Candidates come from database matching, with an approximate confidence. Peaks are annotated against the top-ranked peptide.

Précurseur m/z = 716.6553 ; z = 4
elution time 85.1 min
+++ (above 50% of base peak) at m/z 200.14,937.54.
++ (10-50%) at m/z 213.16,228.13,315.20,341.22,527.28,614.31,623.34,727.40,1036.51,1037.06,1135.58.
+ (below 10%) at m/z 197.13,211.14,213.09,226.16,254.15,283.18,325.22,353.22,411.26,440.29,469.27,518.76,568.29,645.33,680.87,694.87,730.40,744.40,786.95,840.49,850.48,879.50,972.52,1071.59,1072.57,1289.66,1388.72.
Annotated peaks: 315.20 [y3 +PAK] | 527.28 [y5 +PD] | 614.31 [y6 +S] | 727.40 [y7 +L] | 840.49 [y8 +I] | 937.54 [y9 +P] | 469.27 [y9(2+)] | 879.50 [y25(3+)] | 228.13 [b2 +NI] | 341.22 [b3 +L] | 440.29 [b4 +V] | 850.48 [b24(3+)] | 200.14 [a2] | 197.13 [internal PV] | 211.14 [internal PI] | 213.09 [internal PD] | 213.16 [internal LV] | 254.15 [internal VGP] | 283.18 [internal PGK] | 353.22 [internal VVGP] | 411.26 [internal PILS] | 623.34 [internal PILSPD]
Proposed peptide: NILVVGPVPGKKYSEM[Oxidation]VVPILSPDPAK [0.90]
PTMs: oxidation on M16
Calculated monoisotopic mass: 2862.5929 Da
Precursor mass error: -0.3 ppm
Explained intensity: 76%
Protein match: Cytochrome f (petA, P23577)
Protein positions: 142-168
Organism: Chlamydomonas reinhardtii
Measured neutral mass: 2862.592 Da
Order not shown by the fragments: N1-I2, V5-V18, P23-D24, P25-K27

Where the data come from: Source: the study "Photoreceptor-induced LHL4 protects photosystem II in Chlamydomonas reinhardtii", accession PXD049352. Derived from Chlamydomonas reinhardtii. Mildly lysed cells crosslinked with DMTMM, thylakoids purified and separated by BN-PAGE; LHL4 bands excised, re-crosslinked, in-gel digested; 180 min LC gradient, Orbitrap Exploris 480, stepped HCD, charge 3-8. Protein cleavage by trypsin. Spectrometer: Orbitrap Exploris 480.